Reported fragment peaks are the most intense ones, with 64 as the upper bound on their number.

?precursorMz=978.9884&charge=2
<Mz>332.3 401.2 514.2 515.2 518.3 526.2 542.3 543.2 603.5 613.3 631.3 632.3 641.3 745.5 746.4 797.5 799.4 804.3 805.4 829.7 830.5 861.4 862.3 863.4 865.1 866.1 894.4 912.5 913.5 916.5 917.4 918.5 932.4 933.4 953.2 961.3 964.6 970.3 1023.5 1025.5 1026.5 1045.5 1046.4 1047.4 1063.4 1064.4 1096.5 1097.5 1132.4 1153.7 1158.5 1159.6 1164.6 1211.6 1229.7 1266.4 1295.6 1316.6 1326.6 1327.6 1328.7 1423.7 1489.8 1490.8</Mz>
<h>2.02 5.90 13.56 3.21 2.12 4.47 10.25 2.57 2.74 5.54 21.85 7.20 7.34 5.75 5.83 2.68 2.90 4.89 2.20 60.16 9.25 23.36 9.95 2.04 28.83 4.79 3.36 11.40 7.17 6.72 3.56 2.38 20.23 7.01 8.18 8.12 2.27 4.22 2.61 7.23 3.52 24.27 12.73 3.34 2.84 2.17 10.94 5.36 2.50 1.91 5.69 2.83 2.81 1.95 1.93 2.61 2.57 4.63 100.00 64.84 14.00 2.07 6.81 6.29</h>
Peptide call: LDAPAYPAILAGYDYSTR
Certainty: 0.99
Modifications: none; Calculated monoisotopic mass: 1955.9629 Da; Error: -0.3 ppm; Cleavages seen: 11 of 17; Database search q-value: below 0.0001
Assignments: 1326.6 is y12; 1327.6 is y12 13C; 829.7 is y15++; 865.1 is y16++; 1045.5 is y9; 861.4 is y7; 631.3 is b6; 932.4 is y8; 514.2 is y9-H2O++; 1046.4 is y9 13C; 912.5 is b9; 1096.5 is b11; 862.3 is y7 13C; 641.3 is y5; 1025.5 is b10; 632.3 is b6 13C; 913.5 is b9 13C; 933.4 is y8 13C; 1489.8 is y13; 1490.8 is y13 13C; 745.5 is y13++; 1158.5 is y10; 613.3 is b6-H2O; 1097.5 is b11 13C; 804.3 is y6; 1316.6 is b13; 526.2 is y4; 1026.5 is b10 13C; 894.4 is b9-H2O; 799.4 is b8; 1159.6 is y10 13C; 805.4 is y6 13C; 1211.6 is y11-H2O; 1153.7 is b12

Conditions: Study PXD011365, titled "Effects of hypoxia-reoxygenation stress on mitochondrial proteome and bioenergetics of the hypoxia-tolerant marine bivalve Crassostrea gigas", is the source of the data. The material is from Magallana gigas. The sample: material: gill mitochondria; extract: phosphoprotein-enriched mitochondrial proteins. The proteins were cleaved with trypsin. Fragment masses are of low resolution, good to about 0.5 m/z.